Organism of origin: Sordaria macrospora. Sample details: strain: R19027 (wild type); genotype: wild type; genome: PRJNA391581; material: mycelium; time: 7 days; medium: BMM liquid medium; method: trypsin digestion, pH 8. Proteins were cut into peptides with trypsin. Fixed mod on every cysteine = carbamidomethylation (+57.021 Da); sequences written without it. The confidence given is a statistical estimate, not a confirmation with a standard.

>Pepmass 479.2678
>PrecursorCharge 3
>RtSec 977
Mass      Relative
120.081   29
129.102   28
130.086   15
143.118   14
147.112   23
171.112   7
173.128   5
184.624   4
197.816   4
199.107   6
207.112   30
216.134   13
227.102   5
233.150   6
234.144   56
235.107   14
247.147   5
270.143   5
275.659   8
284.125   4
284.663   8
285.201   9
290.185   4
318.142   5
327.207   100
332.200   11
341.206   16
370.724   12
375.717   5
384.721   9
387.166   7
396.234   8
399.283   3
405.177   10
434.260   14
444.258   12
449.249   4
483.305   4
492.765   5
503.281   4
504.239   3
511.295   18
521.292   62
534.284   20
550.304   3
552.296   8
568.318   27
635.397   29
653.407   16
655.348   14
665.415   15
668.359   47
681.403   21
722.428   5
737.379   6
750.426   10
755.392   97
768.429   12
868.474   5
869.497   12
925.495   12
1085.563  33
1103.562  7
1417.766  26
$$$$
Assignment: RKPEGLSFSTVSK
Estimated confidence: 0.99
Close rivals: n/a
Calculated monoisotopic mass: 1434.7831 Da | Backbone bonds with an ion: 10 of 12 | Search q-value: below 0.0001 | Source protein: Cysteine proteinase 1, mitochondrial (SMACR_01602, A0A8S9A574) | Measured neutral mass: 1434.782 Da | Termini: one end was not made by the enzyme
Fragment assignments: 120.081 immonium F | 129.102 y1-H2O | 130.086 y1-NH3 | 143.118 internal GL-CO | 147.112 y1 | 171.112 internal GL | 199.107 internal PE-CO | 207.112 internal SF-CO | 216.134 y2-H2O | 227.102 internal PE | 234.144 y2 | 235.107 internal SF | 247.147 b4-H2O++ | 275.659 b5-H2O++ | 284.125 internal PEG | 284.663 b5++ | 285.201 b2 | 332.200 b6-H2O++ | 341.206 b6++ | 375.717 b7-H2O++ | 384.721 b7++ | 434.260 y4 | 449.249 b8-H2O++ | 483.305 a4 | 492.765 b9-H2O++ | 503.281 y5-H2O | 511.295 b4 | 521.292 y5 | 550.304 b5-H2O | 552.296 b10++ | 568.318 b5 | 653.407 a6 | 668.359 y6 | 681.403 b6 | 737.379 y7-H2O | 750.426 b7-H2O | 755.392 y7 | 768.429 b7 | 868.474 y8 | 925.495 y9 | 1085.563 b10-H2O